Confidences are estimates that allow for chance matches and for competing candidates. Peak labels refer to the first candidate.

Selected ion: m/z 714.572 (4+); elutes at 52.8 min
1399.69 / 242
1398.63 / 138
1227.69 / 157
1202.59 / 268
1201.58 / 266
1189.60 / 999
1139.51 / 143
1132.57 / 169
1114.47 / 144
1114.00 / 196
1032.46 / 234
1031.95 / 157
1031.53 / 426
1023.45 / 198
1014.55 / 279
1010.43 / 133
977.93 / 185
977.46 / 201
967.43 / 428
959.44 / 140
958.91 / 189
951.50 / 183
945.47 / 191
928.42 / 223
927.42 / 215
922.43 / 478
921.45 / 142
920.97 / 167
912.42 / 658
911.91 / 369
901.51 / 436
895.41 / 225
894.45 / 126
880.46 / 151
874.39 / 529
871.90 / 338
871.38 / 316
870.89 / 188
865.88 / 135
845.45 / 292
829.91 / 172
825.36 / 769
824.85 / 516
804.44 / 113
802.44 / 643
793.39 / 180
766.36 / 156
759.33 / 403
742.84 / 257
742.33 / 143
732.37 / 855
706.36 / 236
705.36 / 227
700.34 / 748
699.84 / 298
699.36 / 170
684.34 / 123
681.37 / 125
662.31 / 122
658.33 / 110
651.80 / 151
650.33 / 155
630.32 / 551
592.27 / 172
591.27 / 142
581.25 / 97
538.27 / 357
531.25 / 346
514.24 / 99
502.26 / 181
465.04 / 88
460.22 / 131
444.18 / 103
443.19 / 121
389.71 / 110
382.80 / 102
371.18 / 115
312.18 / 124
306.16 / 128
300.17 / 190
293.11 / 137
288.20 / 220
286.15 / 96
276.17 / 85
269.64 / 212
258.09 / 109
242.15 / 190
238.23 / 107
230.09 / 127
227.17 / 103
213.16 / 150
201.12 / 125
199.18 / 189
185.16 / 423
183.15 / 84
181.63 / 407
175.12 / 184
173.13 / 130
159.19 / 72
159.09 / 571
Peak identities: 175.12 = y1 +R, 312.18 = y2 +H, 538.27 = y4 +PE, 269.64 = y4^2, 766.36 = y6 +NN, 895.41 = y7 +E, 1010.43 = y8 +D, 759.33 = y12^2, 824.85 = y13^2 +M, 874.39 = y14^2 +V, 967.43 = y15^2 +W, 1031.95 = y16^2 +E, 460.22 = b5, 531.25 = b6 +A, 630.32 = b7 +V, 793.39 = b8 +Y, 922.43 = b9 +E, 865.88 = y14-17^2, 958.91 = y15-17^2, 1023.45 = y16-17^2, 159.09 = imm. W, 825.36 = y13^2 M+1, 1032.46 = y16^2 M+1
Assignment: PGGTFAVYEWVMTDKYDENNPEHR
Confidence: near certain, 99%
Also possible: -
Modifications: none
Calculated mass: 2854.2657 Da
Share of listed intensity explained: 30%
Backbone bonds with an ion: 14 of 23
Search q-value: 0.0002
Protein: Sterol 24-C-methyltransferase ERG6 (ERG6, P25087)
Residues: 216-239
Organism: Saccharomyces cerevisiae
Order taken from the database: P1-F5, T13-Y16, P21-E22

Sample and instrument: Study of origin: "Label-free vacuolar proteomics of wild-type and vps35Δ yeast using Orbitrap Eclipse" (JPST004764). Sample from Saccharomyces cerevisiae. Sample conditions: strain: BY4741; material: isolated vacuoles; genotype: vps35 deletion; time: stationary phase. The protein sample was treated with trypsin for digestion. The instrument in this experiment was Orbitrap Eclipse; ions were fragmented by HCD.